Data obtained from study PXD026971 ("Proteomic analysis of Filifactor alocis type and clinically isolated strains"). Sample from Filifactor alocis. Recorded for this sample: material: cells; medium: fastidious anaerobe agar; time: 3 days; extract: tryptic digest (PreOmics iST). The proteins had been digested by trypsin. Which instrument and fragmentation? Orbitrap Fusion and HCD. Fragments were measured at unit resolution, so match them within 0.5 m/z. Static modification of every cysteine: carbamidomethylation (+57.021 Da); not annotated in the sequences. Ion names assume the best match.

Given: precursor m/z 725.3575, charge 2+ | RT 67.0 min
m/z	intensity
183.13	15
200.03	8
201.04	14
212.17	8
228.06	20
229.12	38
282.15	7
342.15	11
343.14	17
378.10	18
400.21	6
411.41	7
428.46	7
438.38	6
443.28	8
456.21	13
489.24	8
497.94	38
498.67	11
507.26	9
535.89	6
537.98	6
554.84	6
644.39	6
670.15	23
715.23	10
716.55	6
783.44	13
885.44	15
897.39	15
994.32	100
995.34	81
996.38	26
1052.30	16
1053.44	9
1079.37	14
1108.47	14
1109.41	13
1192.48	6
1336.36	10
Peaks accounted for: 200.03 is y2-H2O; 201.04 is a2 or y2-NH3; 229.12 is b2; 342.15 is b3; 378.10 is y3; 438.38 is b4-H2O; 456.21 is b4; 497.94 is y8++; 507.26 is y4; 554.84 is y9++; 670.15 is y5; 716.55 is p-H2O++; 783.44 is y6; 897.39 is y7; 994.32 is y8; 995.34 is y8 isotope; 1108.47 is y9
Sequence: IDLNPNLYECAK
Conf.: firm
Mods: only the fixed ones; Molecular formula: C63H100N16O21S; Precursor error: +2.4 ppm; Share of listed intensity explained: 62%; Bond coverage: 8 of 11; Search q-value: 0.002; Taxon: Filifactor alocis; Measured neutral mass: 1448.700 Da; Peptide ends: one end was not made by the enzyme; Order not fixed by the main ion series: I1-D2, C10-K12